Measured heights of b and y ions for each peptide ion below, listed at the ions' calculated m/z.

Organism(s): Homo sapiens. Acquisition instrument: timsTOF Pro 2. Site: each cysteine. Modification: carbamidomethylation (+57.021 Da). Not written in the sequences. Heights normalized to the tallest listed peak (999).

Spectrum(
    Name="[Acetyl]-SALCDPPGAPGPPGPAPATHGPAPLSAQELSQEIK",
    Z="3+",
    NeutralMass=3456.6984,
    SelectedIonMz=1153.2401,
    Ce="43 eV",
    mzs=[517.2980,589.2286,686.2814,755.9092,784.4199,840.3557,911.3928,1065.4669,1071.5631,1225.6373,1274.1637,1338.1930,1342.7213,1386.7194],
    intensities=[782,433,698,433,788,644,999,692,385,463,325,746,584,674],
    ion=["y4","b5","b6","y14^2+","y15^2+","b8","b9","b11","y21^2+","y25^2+","y26^2+","y28^2+","y12","y29^2+"]
)

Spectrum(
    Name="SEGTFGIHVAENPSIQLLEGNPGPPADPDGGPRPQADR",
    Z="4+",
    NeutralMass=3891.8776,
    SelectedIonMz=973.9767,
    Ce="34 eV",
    mzs=[583.2891,670.3175,773.3738,801.8846,829.3839,834.4048,850.4109,890.9468,907.4324,935.9432,947.4889,953.4911,1000.4645,1012.0102,1040.5209,1057.0065,1097.5424,1174.5795,1177.5779],
    intensities=[539,72,402,117,312,350,398,999,405,381,391,336,340,333,285,316,93,419,172],
    ion=["y11^2+","b13^2+","y15^2+","y16^2+","b8","b16^2+","y17^2+","b17^2+","y18^2+","y19^2+","b18^2+","y9","y20^2+","b19^2+","b20^2+","y21^2+","b21^2+","b23^2+","y23^2+"]
)

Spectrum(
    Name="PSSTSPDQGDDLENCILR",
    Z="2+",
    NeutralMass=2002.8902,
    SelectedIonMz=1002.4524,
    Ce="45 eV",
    mzs=[401.2871,460.2038,561.3177,672.2835,675.3607,800.3421,804.4033,1032.5143,1087.4175,1204.5626],
    intensities=[999,575,457,699,914,418,529,797,653,163],
    ion=["y3","b5","y4","b7","y5","b8","y6","y8","b11","y10"]
)